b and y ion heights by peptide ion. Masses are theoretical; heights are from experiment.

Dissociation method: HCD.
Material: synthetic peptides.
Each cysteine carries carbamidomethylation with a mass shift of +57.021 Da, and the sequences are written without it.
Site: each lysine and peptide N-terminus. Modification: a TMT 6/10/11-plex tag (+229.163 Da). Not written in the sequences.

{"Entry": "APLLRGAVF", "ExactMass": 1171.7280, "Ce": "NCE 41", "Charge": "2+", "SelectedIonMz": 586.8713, "Mz": [166.086,265.155,301.207,390.768,398.260,419.279,454.798,504.332,511.344,549.314,624.428,662.398,775.482,872.535], "intensity": [110,70,530,140,100,50,100,60,610,70,340,110,70,1000], "label": ["y1","y2","b1","b5^2","b2","b6^2","b7^2","b8^2","b3","y5","b4","y6","y7","y8"]}

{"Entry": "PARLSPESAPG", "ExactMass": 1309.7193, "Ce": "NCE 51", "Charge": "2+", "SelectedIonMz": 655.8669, "Mz": [173.092,244.129,327.223,377.742,398.260,490.790,534.306,554.361,667.445,754.477,980.573,1067.605], "intensity": [1000,40,10,30,200,70,20,100,20,30,70,20], "label": ["y2","y3","b1","b5^2","b2","b7^2","b8^2","b3","b4","b5","b7","b8"]}

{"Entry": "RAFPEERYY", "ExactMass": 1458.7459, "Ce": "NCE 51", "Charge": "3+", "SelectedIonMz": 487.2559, "Mz": [182.081,193.639,229.158,302.692,345.145,351.218,386.271,415.740,457.308,501.246,604.377,630.288,759.331,830.472,856.384,959.515], "intensity": [180,1000,160,310,130,160,240,340,100,140,100,200,110,60,90,20], "label": ["y1","b1^2","b2^2","b3^2","y2","b4^2","b1","b5^2","b2","y3","b3","y4","y5","b5","y6","b6"]}

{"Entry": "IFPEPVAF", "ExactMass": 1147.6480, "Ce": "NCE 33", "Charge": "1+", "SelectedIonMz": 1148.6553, "Mz": [237.123,343.254,433.245,490.323,562.287,587.375,659.340,716.418,806.408,813.471,912.539,983.576], "intensity": [30,790,300,1000,10,50,90,560,120,60,160,100], "label": ["y2","b1","y4","b2","y5","b3","y6","b4","y7","b5","b6","b7"]}